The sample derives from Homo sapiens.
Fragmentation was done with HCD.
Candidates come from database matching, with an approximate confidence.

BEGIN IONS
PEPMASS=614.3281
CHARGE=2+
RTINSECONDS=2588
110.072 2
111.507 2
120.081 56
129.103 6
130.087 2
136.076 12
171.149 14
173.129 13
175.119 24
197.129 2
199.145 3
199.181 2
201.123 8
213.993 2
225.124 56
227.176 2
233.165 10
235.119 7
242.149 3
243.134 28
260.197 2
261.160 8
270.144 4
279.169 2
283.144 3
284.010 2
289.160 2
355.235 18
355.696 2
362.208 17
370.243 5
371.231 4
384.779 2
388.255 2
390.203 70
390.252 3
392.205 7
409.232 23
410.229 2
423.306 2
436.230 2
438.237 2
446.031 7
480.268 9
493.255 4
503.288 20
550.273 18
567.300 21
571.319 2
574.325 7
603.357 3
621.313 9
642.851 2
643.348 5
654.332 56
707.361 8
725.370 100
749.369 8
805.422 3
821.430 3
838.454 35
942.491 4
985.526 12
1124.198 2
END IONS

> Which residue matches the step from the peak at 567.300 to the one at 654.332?
It works out to 87.032, which fits serine (S) (residue mass 87.032).

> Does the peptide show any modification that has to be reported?
Yes, report acetylation on the N-terminus.

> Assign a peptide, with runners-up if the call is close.
#1 [Acetyl]-SLFLASSAPHR (99%)

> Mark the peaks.
mz,ion
110.072,imm. H
120.081,imm. F
175.119,y1
225.124,b2-H2O
233.165,internal LF-CO
235.119,internal PH
243.134,b2
261.160,internal LF
362.208,a3
390.203,b3
392.205,y3-NH3
409.232,y3
480.268,y4
503.288,b4
550.273,y5-NH3
567.300,y5
574.325,b5
643.348,b6-H2O
654.332,y6
707.361,y7-H2O
725.370,y7
821.430,y8-NH3
838.454,y8
985.526,y9

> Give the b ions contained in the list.
b2, b3, b4 and b5.

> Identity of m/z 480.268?
Assignment for m/z 480.268: y4, i.e. the last 4 residues (APHR), charge 1+.

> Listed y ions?
y1, y3, y4, y5, y6, y7, y8 and y9.